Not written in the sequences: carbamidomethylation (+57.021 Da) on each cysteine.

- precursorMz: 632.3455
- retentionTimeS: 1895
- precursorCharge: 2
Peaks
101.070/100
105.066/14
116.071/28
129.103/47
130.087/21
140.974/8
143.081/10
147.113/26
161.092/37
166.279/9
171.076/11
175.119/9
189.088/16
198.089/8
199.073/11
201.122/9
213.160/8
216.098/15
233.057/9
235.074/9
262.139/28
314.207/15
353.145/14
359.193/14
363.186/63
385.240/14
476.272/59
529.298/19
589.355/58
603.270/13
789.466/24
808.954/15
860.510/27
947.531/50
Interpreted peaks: 101.070 -> imm Q | 129.103 -> y1-18 | 130.087 -> y1-17 | 147.113 -> y1 | 161.092 -> a2 | 171.076 -> b2-18 | 189.088 -> b2 | 198.089 -> SQ-18 internal | 201.122 -> TV internal | 213.160 -> VI internal | 216.098 -> SQ internal | 262.139 -> y2 | 314.207 -> TVI internal | 359.193 -> SATV internal | 363.186 -> y3 | 476.272 -> y4 | 529.298 -> y10-18^2 | 589.355 -> y5 | 789.466 -> y7 | 860.510 -> y8 | 947.531 -> y9
Top candidate: TSQSATVILTDK
Est. probability: 0.99
Modified residues: none
Calculated monoisotopic mass: 1262.6718 Da
Error: +3.7 ppm
Intensity explained: 80%
Bonds covered: 9 of 11
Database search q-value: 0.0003
Order taken from the database: T1-S2, T6-V7

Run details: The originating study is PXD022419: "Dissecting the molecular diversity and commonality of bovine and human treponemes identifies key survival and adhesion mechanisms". Experimental condition: organism: Treponema pedis; material: cell pellet. Proteolysis was carried out with trypsin. Spectra from Q Exactive.